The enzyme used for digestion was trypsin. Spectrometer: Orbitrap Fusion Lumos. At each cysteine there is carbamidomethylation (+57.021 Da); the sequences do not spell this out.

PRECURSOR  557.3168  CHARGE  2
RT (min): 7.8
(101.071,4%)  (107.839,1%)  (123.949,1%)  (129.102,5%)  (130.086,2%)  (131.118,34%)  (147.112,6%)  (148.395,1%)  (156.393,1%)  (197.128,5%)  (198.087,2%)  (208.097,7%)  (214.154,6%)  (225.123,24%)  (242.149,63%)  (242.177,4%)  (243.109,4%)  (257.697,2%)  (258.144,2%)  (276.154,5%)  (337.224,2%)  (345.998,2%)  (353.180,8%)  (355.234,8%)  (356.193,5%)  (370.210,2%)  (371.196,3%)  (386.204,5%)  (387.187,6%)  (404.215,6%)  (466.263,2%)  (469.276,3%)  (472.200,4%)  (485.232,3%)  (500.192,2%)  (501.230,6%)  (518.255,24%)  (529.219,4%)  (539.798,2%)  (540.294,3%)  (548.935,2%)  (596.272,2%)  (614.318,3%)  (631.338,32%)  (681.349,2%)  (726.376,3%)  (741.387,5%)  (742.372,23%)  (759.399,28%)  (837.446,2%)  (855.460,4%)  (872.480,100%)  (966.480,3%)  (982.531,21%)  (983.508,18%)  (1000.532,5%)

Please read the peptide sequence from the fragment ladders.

The precursor appears at m/z 557.3168 with charge 2+; its neutral mass is 1112.619 Da.

y series, read from the C-terminus, beginning at water plus a proton (19.018):
y1 147.112: +128.094 = K
y2 276.154: +129.042 = E
y3 404.215: +128.061 = Q
y4 518.255: +114.040 = N
y5 631.338: +113.083 = L/I
y6 759.399: +128.061 = Q
y7 872.480: +113.081 = L/I
y8 1000.532: +128.052 = Q
From the end of the y ladder to the whole peptide (MH+): 113.09 = L/I

b series (read from the N-terminus; start 1.007, a proton):
b2 242.149: +241.142 = a gap (could be L/I + Q, in either order)
b3 355.234: +113.085 = L/I

For the matched peptide, LQLQLNQEK, the calculated mass is 1112.619 Da. Note that the steps do not separate L from I.

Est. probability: 0.99
Annotation:
m/z 872.480: y7+
m/z 242.149: b2+
m/z 631.338: y5+
m/z 759.399: y6+
m/z 518.255: y4+
m/z 225.123: b2-NH3+
m/z 742.372: y6-NH3+
m/z 982.531: y8-H2O+
m/z 983.508: y8-NH3+
m/z 355.234: b3+
m/z 404.215: y3+
m/z 214.154: a2+
m/z 387.187: y3-NH3+
m/z 501.230: y4-NH3+
m/z 147.112: y1+
m/z 356.193: internal-QLN
m/z 276.154: y2+
m/z 1000.532: y8+
m/z 129.102: y1-H2O+
m/z 741.387: y6-H2O+
m/z 386.204: y3-H2O+
m/z 855.460: y7-NH3+
m/z 101.071: imm(Q)
m/z 243.109: internal-NQ
m/z 371.196: y6-H2O++
m/z 469.276: internal-LQLN
m/z 485.232: internal-LNQE
m/z 614.318: y5-NH3+
m/z 466.263: b4-NH3+
m/z 258.144: y2-H2O+
m/z 337.224: b3-H2O+
m/z 130.086: y1-NH3+
m/z 370.210: internal-QLQ